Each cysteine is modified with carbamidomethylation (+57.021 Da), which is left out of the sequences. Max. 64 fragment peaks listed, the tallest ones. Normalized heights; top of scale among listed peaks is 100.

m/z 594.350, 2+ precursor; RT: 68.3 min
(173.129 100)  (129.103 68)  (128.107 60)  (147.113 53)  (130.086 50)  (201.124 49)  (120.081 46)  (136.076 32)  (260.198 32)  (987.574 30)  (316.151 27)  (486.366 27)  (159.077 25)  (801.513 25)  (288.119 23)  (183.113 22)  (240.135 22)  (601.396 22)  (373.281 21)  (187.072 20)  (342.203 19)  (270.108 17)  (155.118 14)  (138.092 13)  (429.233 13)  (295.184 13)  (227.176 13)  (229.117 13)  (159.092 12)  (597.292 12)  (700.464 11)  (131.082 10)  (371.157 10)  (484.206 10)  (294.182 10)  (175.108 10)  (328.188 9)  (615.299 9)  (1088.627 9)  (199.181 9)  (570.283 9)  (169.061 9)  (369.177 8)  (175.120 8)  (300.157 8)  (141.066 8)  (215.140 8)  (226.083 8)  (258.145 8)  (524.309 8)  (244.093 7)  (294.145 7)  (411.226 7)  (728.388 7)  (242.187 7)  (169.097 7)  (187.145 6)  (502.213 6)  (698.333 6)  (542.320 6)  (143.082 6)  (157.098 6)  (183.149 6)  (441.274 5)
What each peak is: 129.103 y1-H2O, 130.086 y1-NH3, 131.082 int(TG-CO), 141.066 int(TG-H2O), 147.113 y1, 159.077 int(TG), 169.061 int(GE-H2O), 173.129 a2, 183.113 b2-H2O, 187.072 int(GE), 199.181 int(LL-CO), 201.124 b2, 227.176 int(LL), 229.117 int(DL), 240.135 b3-H2O, 242.187 y2-H2O, 258.145 b3, 260.198 y2, 270.108 int(TGE-H2O), 288.119 int(TGE), 316.151 int(TVD), 328.188 int(VDL), 342.203 int(DLL), 369.177 b4-H2O, 373.281 y3, 429.233 int(TVDL), 441.274 int(VDLL), 486.366 y4, 601.396 y5, 700.464 y6, 801.513 y7, 987.574 y9, 1088.627 y10
Possible identities:
* VTGETVDLLLK | almost certain
Mods: none
Elemental formula: C53H94N12O18
Theoretical neutral mass: 1186.6809 Da
Explained intensity: 68%
Cleavages seen: 10 of 10
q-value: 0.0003
From protein: Chemotaxis protein CheA (cheA, F7IW68)
Precursor neutral mass: 1186.685 Da

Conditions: The biological source of the sample is Treponema denticola ATCC 35405. The sample: strain: ATCC 35405. Cleavage enzyme: trypsin. Instrument: Q Exactive, HCD.